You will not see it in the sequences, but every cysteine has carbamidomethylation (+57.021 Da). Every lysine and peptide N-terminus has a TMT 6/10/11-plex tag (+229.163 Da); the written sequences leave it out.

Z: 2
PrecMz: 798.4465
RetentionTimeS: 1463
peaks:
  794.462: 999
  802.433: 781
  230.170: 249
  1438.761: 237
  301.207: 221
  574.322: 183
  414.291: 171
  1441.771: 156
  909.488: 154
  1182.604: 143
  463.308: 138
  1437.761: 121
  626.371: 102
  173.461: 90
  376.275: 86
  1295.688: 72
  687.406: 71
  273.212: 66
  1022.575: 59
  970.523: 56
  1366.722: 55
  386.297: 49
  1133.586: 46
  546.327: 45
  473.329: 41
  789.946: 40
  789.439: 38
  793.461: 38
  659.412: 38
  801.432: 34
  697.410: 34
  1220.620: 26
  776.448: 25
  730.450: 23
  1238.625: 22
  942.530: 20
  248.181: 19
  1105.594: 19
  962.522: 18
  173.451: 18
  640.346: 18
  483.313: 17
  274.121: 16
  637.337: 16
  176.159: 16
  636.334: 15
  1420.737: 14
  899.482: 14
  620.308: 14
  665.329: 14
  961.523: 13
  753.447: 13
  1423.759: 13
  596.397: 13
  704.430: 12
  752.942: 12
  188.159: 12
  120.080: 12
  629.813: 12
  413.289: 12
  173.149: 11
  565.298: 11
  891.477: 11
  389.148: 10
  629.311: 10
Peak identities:
230.170 → intact tag
273.212 → a1
274.121 → internal IC
301.207 → b1
376.275 → y1
386.297 → a2
389.148 → internal CID
414.291 → b2
463.308 → y2
546.327 → a3
574.322 → b3
626.371 → y3
659.412 → a4
687.406 → b4
697.410 → y4
776.448 → y5-H2O
789.439 → precursor-H2O(2+)
789.946 → precursor-H2O(2+)+i
794.462 → y5
802.433 → b5
891.477 → y6-H2O
899.482 → b6
909.488 → y6
942.530 → a7
970.523 → b7
1022.575 → y7
1105.594 → a8
1133.586 → b8
1182.604 → y8
1220.620 → b9
1295.688 → y9
Call: AICIDPAYSK, 0.99
Modifications: only the fixed ones
Error: -0.6 ppm
Explained intensity: 78%
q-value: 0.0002
Protein's organism: Homo sapiens
Stretches of unproven order: none

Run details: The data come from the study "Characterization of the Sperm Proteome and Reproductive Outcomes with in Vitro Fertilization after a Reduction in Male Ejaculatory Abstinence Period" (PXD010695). Origin (species): Homo sapiens. Sample conditions: material: sperm from semen; clinical group: normal. The digesting enzyme was trypsin. How were the spectra acquired? On Orbitrap Fusion, using HCD.